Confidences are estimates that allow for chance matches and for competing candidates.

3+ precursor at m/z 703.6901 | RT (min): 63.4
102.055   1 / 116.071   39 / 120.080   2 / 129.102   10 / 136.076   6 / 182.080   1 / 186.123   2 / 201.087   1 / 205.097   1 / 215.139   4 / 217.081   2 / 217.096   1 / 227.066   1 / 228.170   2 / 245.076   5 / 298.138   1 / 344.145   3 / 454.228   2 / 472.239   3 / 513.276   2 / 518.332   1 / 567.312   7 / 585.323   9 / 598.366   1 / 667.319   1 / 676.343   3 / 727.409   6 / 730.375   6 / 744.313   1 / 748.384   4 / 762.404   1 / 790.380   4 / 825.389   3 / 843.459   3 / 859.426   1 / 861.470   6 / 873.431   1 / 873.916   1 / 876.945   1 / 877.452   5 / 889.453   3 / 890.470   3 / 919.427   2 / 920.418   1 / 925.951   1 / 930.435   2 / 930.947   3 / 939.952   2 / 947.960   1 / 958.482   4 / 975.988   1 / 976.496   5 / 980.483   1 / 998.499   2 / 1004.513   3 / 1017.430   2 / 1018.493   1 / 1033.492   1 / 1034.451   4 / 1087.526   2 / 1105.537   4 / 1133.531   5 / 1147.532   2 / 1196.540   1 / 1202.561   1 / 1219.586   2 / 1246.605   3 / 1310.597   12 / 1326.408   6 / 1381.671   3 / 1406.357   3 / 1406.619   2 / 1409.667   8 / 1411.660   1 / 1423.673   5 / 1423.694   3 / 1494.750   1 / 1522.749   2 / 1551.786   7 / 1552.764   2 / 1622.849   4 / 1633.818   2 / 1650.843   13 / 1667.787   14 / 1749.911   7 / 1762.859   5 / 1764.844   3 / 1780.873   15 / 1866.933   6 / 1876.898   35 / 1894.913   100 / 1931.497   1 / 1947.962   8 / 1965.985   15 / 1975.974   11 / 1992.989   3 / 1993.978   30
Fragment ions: 116.071 y1 +P, 215.139 y2 +V, 598.366 y5 +RIN, 727.409 y6 +E, 890.470 y7 +Y, 1004.513 y8 +N, 245.076 b2 +ED, 344.145 b3 +V, 472.239 b4 +K, 585.323 b5 +I, 748.384 b6 +Y, 861.470 b7 +L, 976.496 b8 +D, 1105.537 b9 +E, 1219.586 b10 +N, 1667.787 b13 +YER, 1780.873 b14 +I, 1894.913 b15 +N, 947.960 b15++, 1993.978 b16 +V, 227.066 b2-H2O, 454.228 b4-H2O, 567.312 b5-H2O, 730.375 b6-H2O, 843.459 b7-H2O, 958.482 b8-H2O, 1087.526 b9-H2O, 1202.561 b10-NH3, 825.389 b13-H2O++, 1762.859 b14-H2O, 1876.898 b15-H2O, 1975.974 b16-H2O, 102.055 a1, 217.081 a2, 1965.985 a16, 228.170 internal VK, 513.276 internal ERIN, 518.332 internal KIYL, 136.076 Imm-Y
Candidates, best first:
* EDVKIYLDENYERINVP [99%]
PTMs: none
Elemental formula: C94H145N23O32
Theoretical neutral mass: 2108.0426 Da
Precursor error: +2.8 ppm
Species: Homo sapiens
Order taken from the database: E1-D2

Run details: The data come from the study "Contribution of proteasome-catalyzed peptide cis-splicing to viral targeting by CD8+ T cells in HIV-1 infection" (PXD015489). The sample comes from Homo sapiens. Which protease was used? None; the peptides were measured undigested. Mass spectrometer used: Orbitrap Fusion Lumos.